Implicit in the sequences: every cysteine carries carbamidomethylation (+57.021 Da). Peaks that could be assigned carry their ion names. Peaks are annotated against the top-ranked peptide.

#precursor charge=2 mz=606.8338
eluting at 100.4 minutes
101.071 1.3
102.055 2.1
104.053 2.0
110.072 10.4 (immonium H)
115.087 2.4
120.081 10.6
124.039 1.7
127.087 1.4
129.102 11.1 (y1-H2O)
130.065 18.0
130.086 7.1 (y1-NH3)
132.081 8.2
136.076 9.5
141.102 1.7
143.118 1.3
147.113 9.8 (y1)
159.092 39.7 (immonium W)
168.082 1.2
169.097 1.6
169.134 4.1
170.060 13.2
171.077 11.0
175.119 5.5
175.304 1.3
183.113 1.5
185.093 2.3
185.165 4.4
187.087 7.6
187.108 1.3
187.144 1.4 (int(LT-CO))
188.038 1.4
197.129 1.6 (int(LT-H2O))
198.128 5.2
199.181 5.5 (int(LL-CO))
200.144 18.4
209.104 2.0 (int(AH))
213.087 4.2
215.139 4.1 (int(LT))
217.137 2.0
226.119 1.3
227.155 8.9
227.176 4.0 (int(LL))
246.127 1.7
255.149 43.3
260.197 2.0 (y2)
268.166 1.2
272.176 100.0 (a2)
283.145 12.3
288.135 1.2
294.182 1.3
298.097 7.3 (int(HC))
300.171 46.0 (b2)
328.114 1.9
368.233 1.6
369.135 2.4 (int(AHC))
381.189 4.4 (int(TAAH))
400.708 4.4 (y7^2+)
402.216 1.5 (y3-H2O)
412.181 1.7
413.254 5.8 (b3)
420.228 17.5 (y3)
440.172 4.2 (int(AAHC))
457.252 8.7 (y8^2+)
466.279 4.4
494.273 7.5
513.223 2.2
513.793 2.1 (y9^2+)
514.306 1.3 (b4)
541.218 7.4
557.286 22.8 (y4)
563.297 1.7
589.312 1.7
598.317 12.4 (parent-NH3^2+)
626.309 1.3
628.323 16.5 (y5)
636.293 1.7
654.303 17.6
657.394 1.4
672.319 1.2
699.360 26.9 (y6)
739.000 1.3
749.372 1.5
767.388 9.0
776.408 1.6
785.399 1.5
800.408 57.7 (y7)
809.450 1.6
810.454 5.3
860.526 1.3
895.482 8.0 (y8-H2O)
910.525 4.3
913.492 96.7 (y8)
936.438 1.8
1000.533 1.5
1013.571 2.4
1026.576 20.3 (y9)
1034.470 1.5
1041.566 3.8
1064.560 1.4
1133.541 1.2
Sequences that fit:
1. WLLTAAHCLK: very high
Mods: only the fixed ones | Calculated mass: 1211.6485 Da | Precursor error: +3.7 ppm | Protein: Kallikrein-11 (KLK11, Q9UBX7) | Protein positions: 88-97 | Stretches of unproven order: none

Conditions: Source species: Homo sapiens. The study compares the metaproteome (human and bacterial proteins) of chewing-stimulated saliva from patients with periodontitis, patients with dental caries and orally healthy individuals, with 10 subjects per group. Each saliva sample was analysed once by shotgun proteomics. Sample details: material: stimulated saliva; extract: LysC and trypsin digest; method: nano-LC C18 reversed phase, Q Exactive HF, top12 DDA HCD. Enzymatic digestion was performed using trypsin. Peptides were fragmented with HCD.